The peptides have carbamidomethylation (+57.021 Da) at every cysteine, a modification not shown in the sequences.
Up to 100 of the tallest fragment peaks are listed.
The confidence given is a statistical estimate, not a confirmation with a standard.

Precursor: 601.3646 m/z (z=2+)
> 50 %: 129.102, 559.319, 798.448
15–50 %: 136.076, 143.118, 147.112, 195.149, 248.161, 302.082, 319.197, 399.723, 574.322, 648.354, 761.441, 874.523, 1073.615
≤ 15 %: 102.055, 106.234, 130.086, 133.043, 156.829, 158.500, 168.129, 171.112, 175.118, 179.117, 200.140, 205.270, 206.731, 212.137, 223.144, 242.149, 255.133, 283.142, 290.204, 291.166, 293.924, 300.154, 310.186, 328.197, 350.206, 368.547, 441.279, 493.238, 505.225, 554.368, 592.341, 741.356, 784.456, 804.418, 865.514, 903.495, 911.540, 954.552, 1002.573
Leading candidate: KAQLIETVATK
How sure: very high, 99%
Chemical formula: C53H96N14O17
Precursor mass error: +5.7 ppm
Explained intensity: 43%
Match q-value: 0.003
Source protein: DNA-binding protein HU (BSQ49_06365, A0A3Q8CC97)
Residues: 4-14
Precursor neutral mass: 1200.715 Da
Residues whose order the peaks leave open: E6-T7
Fragment annotation: {"129.10": "y1-H2O", "1073.62": "y10", "248.16": "y2", "147.11": "y1", "761.44": "y7", "319.20": "y3", "874.52": "y8", "648.35": "y6", "1002.57": "y9", "200.14": "b2", "784.46": "b7", "954.55": "b9", "328.20": "b3", "441.28": "b4", "130.09": "y1-NH3", "102.06": "Imm-E", "310.19": "b3-H2O", "865.51": "b8-H2O", "554.37": "b5"}

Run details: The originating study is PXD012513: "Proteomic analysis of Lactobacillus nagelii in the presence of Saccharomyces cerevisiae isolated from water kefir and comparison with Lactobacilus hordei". The proteins were cleaved with trypsin. The peptide ions were fragmented by HCD; the mass spectrometer was Q Exactive HF.